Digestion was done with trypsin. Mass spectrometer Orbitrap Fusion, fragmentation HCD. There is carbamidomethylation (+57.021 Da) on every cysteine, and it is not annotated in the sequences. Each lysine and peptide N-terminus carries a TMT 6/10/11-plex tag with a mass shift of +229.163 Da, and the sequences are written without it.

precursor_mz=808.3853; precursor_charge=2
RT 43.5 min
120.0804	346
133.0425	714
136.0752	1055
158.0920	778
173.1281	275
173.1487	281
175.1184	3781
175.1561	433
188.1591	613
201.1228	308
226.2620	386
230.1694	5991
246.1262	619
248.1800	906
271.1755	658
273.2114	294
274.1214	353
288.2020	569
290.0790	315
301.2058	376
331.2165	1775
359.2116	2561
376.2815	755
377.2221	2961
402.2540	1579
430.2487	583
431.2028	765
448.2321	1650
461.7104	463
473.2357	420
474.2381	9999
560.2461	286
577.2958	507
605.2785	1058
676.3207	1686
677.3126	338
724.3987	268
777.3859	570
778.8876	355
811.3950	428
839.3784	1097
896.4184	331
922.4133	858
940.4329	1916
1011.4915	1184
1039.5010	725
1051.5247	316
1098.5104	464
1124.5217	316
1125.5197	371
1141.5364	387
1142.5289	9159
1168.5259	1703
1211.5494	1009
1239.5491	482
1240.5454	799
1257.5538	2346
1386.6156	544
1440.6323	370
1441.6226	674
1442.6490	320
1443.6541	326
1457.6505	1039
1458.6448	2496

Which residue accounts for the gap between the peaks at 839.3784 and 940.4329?
Spacing 101.0545 -> threonine (T), residue mass 101.0477.

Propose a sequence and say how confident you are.
EN(deam)MAYTVECLR [99%]

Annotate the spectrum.
imm. C(cam)	133.0425
imm. Y	136.0752
y1-17	158.0920
internal TV-28	173.1281
y1	175.1184
internal TV	201.1228
whole tag	230.1694
internal CL-28	246.1262
y2-17	271.1755
internal CL	274.1214
y2	288.2020
internal EC	290.0790
a1	331.2165
b1	359.2116
y3-17	431.2028
y3	448.2321
b2	474.2381
y4-17	560.2461
b3	605.2785
b4	676.3207
y6	777.3859
b5	839.3784
b6-18	922.4133
b6	940.4329
y8	1011.4915
b7	1039.5010
y9-18	1124.5217
y9-18+i	1125.5197
y9	1142.5289
b8	1168.5259
y10-18	1239.5491
y10	1257.5538

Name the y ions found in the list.
y1, y2, y3, y6, y8, y9 and y10.

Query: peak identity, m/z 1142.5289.
m/z 1142.5289 corresponds to y9, i.e. the last 9 residues (MAYTVECLR), charge 1+.

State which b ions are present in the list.
b1, b2, b3, b4, b5, b6, b7 and b8.

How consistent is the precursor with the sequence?
By calculation the m/z is 808.3865, which means an error of -1.5 ppm.